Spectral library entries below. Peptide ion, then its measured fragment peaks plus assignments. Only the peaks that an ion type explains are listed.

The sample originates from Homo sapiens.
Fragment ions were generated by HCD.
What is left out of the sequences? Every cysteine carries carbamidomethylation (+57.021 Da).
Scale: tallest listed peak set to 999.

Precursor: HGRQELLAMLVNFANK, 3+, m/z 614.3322
104.053 : 548 immonium M | 110.072 : 999 immonium H | 120.081 : 966 immonium F | 129.103 : 775 y1-H2O
130.086 : 191 y1-NH3 | 147.112 : 205 y1 | 245.132 : 180 internal-ML | 261.156 : 703 y2
316.169 : 119 internal-LAM | 327.203 : 114 internal-LVN | 332.194 : 205 y3 | 333.157 : 141 internal-NFA
479.262 : 359 y4 | 593.305 : 574 y5 | 608.297 : 141 b5 | 692.369 : 803 y6
721.371 : 421 b6 | 805.454 : 420 y7 | 905.479 : 460 b8 | 936.492 : 437 y8
1007.525 : 400 y9 | 1036.527 : 156 b9
ID confidence: confident

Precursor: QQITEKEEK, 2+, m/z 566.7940
84.045 : 113 immonium E-H2O | 84.081 : 394 immonium K-NH3 | 86.097 : 256 immonium L/I | 101.071 : 48 a1
129.102 : 672 y1-H2O | 130.086 : 165 y1-NH3 | 147.112 : 240 y1 | 239.113 : 173 b2-H2O
240.097 : 224 b2-NH3 | 257.124 : 80 b2 | 258.144 : 243 y2-H2O | 276.155 : 208 y2
352.196 : 61 b3-H2O | 353.183 : 49 b3-NH3 | 382.194 : 51 y6 2+ | 387.186 : 118 y3-H2O
405.196 : 55 y3 | 438.736 : 73 y7 2+ | 454.227 : 72 b4-NH3 | 488.234 : 44 internal-TEKE
493.742 : 71 b8 2+ | 533.292 : 110 y4 | 557.788 : 999 precursor-H2O 2+ | 582.287 : 59 b5-H2O
662.336 : 91 y5 | 763.380 : 294 y6 | 840.408 : 82 b7-NH3 | 876.465 : 202 y7
ID confidence: confident

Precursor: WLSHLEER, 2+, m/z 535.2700
110.071 : 95 immonium H | 159.091 : 288 immonium W | 175.119 : 207 y1 | 197.103 : 19 internal-SH-CO
225.098 : 141 internal-SH | 251.150 : 23 internal-HL | 272.175 : 517 a2 | 300.171 : 118 b2
304.161 : 278 y2 | 338.182 : 31 internal-LSH | 342.177 : 191 y5 2+ | 376.687 : 61 y6-H2O 2+
385.692 : 380 y6 2+ | 433.202 : 146 y3 | 442.234 : 134 y7 2+ | 526.761 : 513 precursor-NH3 2+
546.288 : 267 y4 | 683.343 : 198 y5 | 770.378 : 999 y6 | 883.463 : 189 y7
ID confidence: fairly confident